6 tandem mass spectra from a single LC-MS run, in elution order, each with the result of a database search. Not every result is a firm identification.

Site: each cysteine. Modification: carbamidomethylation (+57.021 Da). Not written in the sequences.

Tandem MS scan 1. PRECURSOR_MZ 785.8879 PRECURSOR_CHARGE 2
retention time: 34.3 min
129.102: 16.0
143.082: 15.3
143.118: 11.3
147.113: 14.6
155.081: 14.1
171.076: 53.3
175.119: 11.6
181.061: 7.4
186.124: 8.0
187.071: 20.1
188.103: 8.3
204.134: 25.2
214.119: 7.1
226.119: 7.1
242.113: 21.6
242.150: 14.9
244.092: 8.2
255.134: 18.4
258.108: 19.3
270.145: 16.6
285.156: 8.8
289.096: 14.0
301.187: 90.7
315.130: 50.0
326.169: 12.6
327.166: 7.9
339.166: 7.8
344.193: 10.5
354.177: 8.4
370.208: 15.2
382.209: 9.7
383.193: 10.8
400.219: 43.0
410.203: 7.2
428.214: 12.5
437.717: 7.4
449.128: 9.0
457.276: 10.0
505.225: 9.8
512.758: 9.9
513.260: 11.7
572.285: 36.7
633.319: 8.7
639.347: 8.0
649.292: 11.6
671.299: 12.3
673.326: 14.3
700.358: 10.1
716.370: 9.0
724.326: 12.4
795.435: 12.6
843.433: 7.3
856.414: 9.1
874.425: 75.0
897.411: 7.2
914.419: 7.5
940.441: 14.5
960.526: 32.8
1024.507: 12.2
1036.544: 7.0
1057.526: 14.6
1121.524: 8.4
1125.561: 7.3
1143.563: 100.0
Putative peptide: GEAGIP(+15.99)GVP(+15.99)GAKGEDGK, 70%
What each peak is: y1-18 = 129.10 | y1 = 147.11 | y2-18 = 186.12 | b2 = 187.07 | y2 = 204.13 | internal P(+15.99)GA = 242.11 | internal AGI = 242.15 | b3 = 258.11 | internal P(+15.99)GV = 270.15 | b4 = 315.13 | internal GVP(+15.99)G = 327.17 | internal P(+15.99)GAK = 370.21 | internal P(+15.99)GVP(+15.99) = 383.19 | a5 = 400.22 | b5-18 = 410.20 | b5 = 428.21 | y9^2 = 437.72 | y5 = 505.23 | y12^2 = 572.29 | y6 = 633.32 | y9-18 = 856.41 | y9 = 874.43 | y12-18 = 1125.56 | y12 = 1143.56

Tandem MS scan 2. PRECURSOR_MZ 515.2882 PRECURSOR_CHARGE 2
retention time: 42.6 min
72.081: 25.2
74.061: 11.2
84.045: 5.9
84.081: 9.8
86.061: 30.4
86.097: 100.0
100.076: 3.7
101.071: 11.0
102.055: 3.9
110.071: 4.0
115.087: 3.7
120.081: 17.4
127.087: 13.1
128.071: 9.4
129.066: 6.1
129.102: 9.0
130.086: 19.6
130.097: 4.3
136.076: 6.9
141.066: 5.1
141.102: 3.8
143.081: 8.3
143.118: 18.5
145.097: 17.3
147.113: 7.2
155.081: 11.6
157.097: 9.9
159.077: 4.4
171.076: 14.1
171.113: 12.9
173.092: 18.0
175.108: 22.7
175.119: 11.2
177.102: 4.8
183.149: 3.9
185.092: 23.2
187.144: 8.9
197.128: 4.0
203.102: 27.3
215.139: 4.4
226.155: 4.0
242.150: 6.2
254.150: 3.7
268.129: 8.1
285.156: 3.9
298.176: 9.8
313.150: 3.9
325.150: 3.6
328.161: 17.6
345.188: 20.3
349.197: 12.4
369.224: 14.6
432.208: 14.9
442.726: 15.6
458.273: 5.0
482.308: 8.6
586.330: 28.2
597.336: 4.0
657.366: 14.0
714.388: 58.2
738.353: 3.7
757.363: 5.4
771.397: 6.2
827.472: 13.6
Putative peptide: TTIGAAGLP(+15.99)GR, 75%
What each peak is: a1 = 74.06 | imm L/I = 86.10 | internal GA-28 = 101.07 | internal AA-28 = 115.09 | internal GA = 129.07 | internal AA = 143.08 | internal IG-28 = 143.12 | internal P(+15.99)G = 171.08 | internal IG = 171.11 | a2 = 175.11 | y1 = 175.12 | b2-18 = 185.09 | internal TI-28 = 187.14 | internal TI-18 = 197.13 | b2 = 203.10 | internal TI = 215.14 | internal IGA = 242.15 | y6-17^2 = 285.16 | b3-18 = 298.18 | y3-17 = 328.16 | y3 = 345.19 | y4 = 458.27 | y6 = 586.33 | y7 = 657.37 | y8 = 714.39 | y9 = 827.47

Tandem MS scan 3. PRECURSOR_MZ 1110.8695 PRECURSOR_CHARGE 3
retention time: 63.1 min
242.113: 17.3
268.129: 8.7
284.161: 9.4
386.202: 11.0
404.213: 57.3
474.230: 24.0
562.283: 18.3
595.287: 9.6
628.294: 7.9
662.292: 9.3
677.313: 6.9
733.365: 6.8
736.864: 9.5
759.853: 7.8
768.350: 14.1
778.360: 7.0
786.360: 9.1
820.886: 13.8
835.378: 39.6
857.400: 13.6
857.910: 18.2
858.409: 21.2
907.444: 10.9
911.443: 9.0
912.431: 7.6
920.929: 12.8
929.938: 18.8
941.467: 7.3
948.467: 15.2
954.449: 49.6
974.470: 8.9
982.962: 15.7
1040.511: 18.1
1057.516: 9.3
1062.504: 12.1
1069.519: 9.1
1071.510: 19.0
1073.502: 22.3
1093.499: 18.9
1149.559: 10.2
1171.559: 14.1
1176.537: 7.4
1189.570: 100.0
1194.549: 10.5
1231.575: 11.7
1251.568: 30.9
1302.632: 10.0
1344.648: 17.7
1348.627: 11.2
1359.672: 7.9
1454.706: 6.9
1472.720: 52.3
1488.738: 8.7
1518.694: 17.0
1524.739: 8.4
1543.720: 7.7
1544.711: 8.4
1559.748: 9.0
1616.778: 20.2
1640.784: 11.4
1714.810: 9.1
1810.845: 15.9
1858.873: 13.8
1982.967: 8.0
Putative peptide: none found

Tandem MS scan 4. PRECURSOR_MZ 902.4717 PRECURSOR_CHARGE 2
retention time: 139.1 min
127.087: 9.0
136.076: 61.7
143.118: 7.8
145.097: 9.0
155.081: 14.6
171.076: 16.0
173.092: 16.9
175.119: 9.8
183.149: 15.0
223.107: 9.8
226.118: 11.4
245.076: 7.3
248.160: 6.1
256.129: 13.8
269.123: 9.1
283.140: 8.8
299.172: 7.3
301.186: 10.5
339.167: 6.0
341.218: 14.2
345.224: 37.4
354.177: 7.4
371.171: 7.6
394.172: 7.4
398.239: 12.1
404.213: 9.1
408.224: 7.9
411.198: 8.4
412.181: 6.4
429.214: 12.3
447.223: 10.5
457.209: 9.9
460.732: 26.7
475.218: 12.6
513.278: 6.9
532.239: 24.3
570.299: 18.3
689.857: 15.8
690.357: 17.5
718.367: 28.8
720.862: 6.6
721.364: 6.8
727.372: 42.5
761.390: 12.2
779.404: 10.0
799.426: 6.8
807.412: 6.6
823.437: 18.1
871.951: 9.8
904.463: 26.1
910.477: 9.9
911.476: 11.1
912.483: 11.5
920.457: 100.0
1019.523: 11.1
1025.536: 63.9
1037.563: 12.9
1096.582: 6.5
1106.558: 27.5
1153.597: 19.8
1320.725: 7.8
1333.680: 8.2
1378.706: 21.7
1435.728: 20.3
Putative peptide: TGPIGPQGAP(+15.99)GKP(+15.99)GPDGLR, 70%
What each peak is: y1 = 175.12 | b3 = 256.13 | internal GPQ = 283.14 | internal P(+15.99)GK = 299.17 | y3 = 345.22 | internal PQGA = 354.18 | b5-18 = 408.22 | y14^2 = 689.86 | b8-18 = 690.36 | y15^2 = 718.37 | y7 = 727.37 | b9-18 = 761.39 | b9 = 779.40 | y17^2 = 823.44 | y9 = 912.48 | y10 = 1025.54 | y11 = 1096.58 | y12 = 1153.60 | y14 = 1378.71 | y15 = 1435.73

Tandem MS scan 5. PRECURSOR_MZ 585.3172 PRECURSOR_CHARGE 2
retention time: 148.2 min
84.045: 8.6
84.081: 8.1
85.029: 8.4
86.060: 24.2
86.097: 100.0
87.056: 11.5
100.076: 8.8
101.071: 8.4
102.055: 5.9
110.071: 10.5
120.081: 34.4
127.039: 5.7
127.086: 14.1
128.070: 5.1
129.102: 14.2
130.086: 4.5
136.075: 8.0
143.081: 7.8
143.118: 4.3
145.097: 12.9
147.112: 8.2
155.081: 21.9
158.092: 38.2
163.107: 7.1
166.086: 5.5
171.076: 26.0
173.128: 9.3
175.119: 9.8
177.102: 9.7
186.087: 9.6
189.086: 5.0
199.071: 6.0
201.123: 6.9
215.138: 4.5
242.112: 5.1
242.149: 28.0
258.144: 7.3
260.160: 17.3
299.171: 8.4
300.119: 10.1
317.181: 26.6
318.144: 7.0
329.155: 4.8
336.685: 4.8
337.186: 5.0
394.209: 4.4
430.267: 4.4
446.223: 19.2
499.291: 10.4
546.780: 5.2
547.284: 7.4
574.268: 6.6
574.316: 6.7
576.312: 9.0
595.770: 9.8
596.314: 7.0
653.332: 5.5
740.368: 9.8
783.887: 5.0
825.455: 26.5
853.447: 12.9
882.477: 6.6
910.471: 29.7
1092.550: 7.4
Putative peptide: GDRGPIGSIGP(+15.99)K, 75%
What each peak is: imm K-17 = 84.08 | imm L/I = 86.10 | y1-18 = 129.10 | y1-17 = 130.09 | y1 = 147.11 | y2-18 = 242.15 | internal IGS = 258.14 | y2 = 260.16 | y3-18 = 299.17 | y3 = 317.18 | b3 = 329.16 | y4 = 430.27 | y10^2 = 499.29 | y6 = 574.32 | precursor-18^2 = 576.31 | b6 = 596.31 | b7 = 653.33 | b8 = 740.37 | a9 = 825.46 | b9 = 853.45 | a10 = 882.48 | b10 = 910.47

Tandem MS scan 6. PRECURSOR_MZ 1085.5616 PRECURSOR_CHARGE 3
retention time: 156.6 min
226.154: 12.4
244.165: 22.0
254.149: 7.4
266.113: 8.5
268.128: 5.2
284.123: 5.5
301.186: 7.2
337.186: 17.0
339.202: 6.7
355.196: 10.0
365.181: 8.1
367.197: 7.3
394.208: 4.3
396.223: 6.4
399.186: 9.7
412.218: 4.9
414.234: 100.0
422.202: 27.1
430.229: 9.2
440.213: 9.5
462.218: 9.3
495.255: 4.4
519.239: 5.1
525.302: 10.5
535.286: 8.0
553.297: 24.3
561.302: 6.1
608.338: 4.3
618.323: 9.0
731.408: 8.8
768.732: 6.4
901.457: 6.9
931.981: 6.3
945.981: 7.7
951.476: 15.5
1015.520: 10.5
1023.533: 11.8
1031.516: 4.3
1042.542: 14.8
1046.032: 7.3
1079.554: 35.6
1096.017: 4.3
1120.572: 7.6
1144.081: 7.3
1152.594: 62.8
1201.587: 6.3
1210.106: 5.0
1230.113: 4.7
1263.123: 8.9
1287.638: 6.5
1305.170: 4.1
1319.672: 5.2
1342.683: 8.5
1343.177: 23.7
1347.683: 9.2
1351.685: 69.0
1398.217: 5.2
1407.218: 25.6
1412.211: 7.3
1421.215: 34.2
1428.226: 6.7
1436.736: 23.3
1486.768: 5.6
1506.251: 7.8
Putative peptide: EGPVGLP(+15.99)GIDGRP(+15.99)GPIGPAGARGEP(+15.99)GNIGFP(+15.99)GPK, 35%
What each peak is: y2-18 = 226.15 | y2 = 244.17 | internal GPV = 254.15 | b3-18 = 266.11 | internal P(+15.99)GP = 268.13 | b3 = 284.12 | y3 = 301.19 | internal IGPA = 339.20 | b4-18 = 365.18 | y4-18 = 396.22 | internal P(+15.99)GID = 399.19 | a5 = 412.22 | y4 = 414.23 | b5-18 = 422.20 | b5 = 440.21 | a6 = 525.30 | b6-18 = 535.29 | b6 = 553.30 | y5 = 561.30 | y6 = 618.32 | y7 = 731.41 | b10 = 951.48 | y10 = 1015.52 | y32^3 = 1023.53 | y33^3 = 1042.54 | y22^2 = 1046.03 | precursor-18^3 = 1079.55 | b24^2 = 1120.57 | y24-17^2 = 1144.08 | y24^2 = 1152.59 | y12 = 1201.59 | y25^2 = 1210.11 | y28-18^2 = 1342.68 | y28-17^2 = 1343.18 | b29^2 = 1347.68 | y28^2 = 1351.69 | b30-18^2 = 1412.21 | b30^2 = 1421.22 | y30-17^2 = 1428.23 | y30^2 = 1436.74 | b32^2 = 1506.25

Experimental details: Sample species: Homo sapiens. The sample: material: normal distant gastric mucosa ECM (decellularized); clinical group: gastric adenocarcinoma patient. Digest: trypsin. Fragmentation: HCD; instrument: Q Exactive.